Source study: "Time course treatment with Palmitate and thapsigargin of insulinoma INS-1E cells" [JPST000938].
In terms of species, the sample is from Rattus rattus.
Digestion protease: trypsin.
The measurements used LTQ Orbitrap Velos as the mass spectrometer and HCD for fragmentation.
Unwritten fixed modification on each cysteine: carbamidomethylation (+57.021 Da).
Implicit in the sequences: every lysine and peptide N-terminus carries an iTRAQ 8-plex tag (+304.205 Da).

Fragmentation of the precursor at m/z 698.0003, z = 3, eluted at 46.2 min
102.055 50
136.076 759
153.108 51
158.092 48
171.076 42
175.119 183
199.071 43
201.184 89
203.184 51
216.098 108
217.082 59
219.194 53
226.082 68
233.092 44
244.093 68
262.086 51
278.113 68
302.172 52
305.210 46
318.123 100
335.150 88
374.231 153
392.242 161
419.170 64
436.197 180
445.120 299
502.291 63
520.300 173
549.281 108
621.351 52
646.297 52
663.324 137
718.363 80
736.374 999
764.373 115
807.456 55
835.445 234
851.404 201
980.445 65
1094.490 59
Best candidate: SQTDVYNESTNLTCR 99%
Mods: only the fixed ones | Molecular formula: C78[13C]7H138N25[15N]O33S | Calculated monoisotopic mass: 2090.9846 Da | Share of listed intensity explained: 84% | Bonds covered: 14 of 14
Peak assignments: 736.37: b4 | 136.08: imm Y | 835.45: b5 | 851.40: y7 | 175.12: y1 | 436.20: y3 | 520.30: b2 | 392.24: b1 | 663.32: y5 | 764.37: y6 | 549.28: y4 | 216.10: internal-TN | 318.12: y2-NH3 | 335.15: y2 | 718.36: b4-H2O | 278.11: internal-YN | 226.08: internal-NE-H2O | 244.09: internal-NE | 980.45: y8 | 419.17: y3-NH3 | 502.29: b2-H2O | 1094.49: y9 | 217.08: internal-TD | 807.46: a5 | 646.30: y5-NH3 | 621.35: b3 | 262.09: internal-TC | 102.06: imm E | 158.09: y1-NH3 | 305.21: tag ion | 199.07: internal-TD-H2O